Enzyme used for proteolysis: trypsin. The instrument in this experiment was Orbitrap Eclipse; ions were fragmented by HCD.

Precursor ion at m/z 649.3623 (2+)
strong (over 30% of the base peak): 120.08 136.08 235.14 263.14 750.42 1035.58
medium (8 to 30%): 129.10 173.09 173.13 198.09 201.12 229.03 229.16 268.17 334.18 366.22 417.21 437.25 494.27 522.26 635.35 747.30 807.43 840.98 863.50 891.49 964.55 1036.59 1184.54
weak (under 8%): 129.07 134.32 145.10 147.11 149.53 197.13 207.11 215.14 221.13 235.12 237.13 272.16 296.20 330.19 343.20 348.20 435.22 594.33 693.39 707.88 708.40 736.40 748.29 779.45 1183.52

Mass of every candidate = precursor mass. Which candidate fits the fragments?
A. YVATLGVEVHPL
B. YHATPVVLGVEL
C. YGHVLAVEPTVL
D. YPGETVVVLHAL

A, YVATLGVEVHPL.

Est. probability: 99%
Interpreted peaks: 229.16 [y2]; 366.22 [y3]; 594.33 [y5]; 693.39 [y6]; 750.42 [y7]; 863.50 [y8]; 964.55 [y9]; 1035.58 [y10]; 263.14 [b2]; 334.18 [b3]; 435.22 [b4]; 348.20 [y3-H2O]; 417.21 [b4-H2O]; 235.14 [a2]; 145.10 [int AT-CO]; 173.09 [int AT]; 197.13 [int TL-H2O]; 215.14 [int TL]; 237.13 [int VH]; 272.16 [int VAT]; 343.20 [int ATLG]; 136.08 [immonium Y]